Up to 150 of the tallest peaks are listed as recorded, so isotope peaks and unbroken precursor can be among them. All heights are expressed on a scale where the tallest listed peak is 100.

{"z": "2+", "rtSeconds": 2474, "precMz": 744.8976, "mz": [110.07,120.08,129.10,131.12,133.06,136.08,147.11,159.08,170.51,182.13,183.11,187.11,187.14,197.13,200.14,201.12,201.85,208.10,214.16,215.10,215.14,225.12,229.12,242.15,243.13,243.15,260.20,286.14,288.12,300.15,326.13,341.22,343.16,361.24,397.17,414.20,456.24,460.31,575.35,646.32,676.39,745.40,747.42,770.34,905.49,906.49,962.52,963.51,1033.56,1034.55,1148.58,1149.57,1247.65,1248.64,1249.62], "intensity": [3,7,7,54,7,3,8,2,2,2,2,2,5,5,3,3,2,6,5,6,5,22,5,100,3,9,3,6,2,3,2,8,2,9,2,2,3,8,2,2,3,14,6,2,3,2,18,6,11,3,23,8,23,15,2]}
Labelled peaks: y1-H2O 129.10; y1 147.11; int(GT) 159.08; int(VT-H2O) 183.11; int(VD-CO) 187.11; int(TL-CO) 187.14; int(TL-H2O) 197.13; int(VT) 201.12; a2 214.16; int(VD) 215.10; int(TL) 215.14; b2-NH3 225.12; b2 242.15; b2 13C 243.15; y2 260.20; int(VDA) 286.14; int(ATN(+0.98)) 288.12; b3 341.22; int(QVD) 343.16; y3 361.24; int(QVDA) 414.20; b4 456.24; y4 460.31; y5 575.35; y6 676.39; y7 747.42; y9 905.49; y9 13C 906.49; y10 962.52; y11 1033.56; y12 1148.58; y13 1247.65; y13 13C 1248.64
Ranked matches:
1. LQVDAGGTATN(+0.98)VTLK 0.99
Modifications: deamidation on N11; Theoretical neutral mass: 1487.7831 Da; Mass error: -1.7 ppm; Share of listed intensity explained: 70%; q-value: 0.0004; Protein: Antigen 43 (flu, P39180); Neutral mass: 1487.781 Da; Order taken from the database: L1-Q2, G7-T8

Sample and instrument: Organism of origin: Escherichia coli. SLS lysis with heat and sonication, reduction, alkylation, trypsin digestion, C18 cleanup; pooled peptides split into 6 high-pH fractions for library; nanoLC C18 on Q Exactive Plus, DDA top10 for library, DIA 19 windows for samples. Experimental condition: run type: fraction series; material: cells; pool: peptides of all growth temperatures (37°C and 42°C); extract: high pH reversed-phase peptide fraction. The peptides come from proteins digested with trypsin.